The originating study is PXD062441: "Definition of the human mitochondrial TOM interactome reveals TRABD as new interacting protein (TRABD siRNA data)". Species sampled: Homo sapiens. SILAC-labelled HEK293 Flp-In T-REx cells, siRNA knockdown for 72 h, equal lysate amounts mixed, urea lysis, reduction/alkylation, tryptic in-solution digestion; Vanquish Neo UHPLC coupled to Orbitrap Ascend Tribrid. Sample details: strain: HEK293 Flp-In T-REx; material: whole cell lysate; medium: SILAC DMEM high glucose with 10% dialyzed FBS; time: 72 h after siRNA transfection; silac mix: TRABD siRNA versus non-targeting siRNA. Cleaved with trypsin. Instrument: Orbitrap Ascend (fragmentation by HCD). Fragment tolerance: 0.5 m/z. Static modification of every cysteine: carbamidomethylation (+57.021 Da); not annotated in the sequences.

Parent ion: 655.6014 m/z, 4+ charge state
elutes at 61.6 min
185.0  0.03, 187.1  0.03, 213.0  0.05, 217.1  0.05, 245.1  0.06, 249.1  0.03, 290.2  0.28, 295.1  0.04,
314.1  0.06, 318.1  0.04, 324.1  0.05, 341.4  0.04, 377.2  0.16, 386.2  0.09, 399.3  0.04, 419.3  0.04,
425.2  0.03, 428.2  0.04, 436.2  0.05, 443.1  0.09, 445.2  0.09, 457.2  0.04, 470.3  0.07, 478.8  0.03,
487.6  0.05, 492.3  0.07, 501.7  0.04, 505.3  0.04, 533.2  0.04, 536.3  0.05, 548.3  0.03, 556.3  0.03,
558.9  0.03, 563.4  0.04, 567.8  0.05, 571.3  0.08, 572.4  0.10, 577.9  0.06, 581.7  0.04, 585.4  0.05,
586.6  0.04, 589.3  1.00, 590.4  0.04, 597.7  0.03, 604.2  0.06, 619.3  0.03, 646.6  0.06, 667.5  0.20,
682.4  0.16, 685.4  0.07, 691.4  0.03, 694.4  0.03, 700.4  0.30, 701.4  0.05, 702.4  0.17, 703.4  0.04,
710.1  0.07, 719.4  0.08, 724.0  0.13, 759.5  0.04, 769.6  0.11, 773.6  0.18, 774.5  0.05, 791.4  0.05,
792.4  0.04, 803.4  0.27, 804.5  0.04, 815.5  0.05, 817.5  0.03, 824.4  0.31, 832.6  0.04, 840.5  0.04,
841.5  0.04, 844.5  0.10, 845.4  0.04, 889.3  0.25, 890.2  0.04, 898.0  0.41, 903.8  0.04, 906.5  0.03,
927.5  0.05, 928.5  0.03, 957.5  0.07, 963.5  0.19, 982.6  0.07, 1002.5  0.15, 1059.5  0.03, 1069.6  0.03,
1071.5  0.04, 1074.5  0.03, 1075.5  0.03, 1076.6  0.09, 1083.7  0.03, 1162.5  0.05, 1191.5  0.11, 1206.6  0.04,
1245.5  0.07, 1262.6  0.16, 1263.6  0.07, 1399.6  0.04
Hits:
1. K(+8.01)VTSVVFHPSQDLVFSASPDATIR(+10.01), near certain, 98%
Mods: a heavy SILAC label on K1 and a heavy SILAC label on R24
Chemical formula: C105[13C]12H185N25[15N]6O36
Calculated monoisotopic mass: 2618.3823 Da
Precursor mass error: -2.2 ppm
Bonds covered: 10 of 23
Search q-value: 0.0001
Species: Homo sapiens
Peak identities:
399.3  y_3
470.3  y_4
585.4  y_5
682.4  y_6
840.5  y_8
927.5  y_9
1074.5  y_10
906.5  b_8
667.5  b_12 2+
724.0  b_13 2+
773.6  b_14 2+
769.6  y_7 or b_7
928.5  y_9 isotope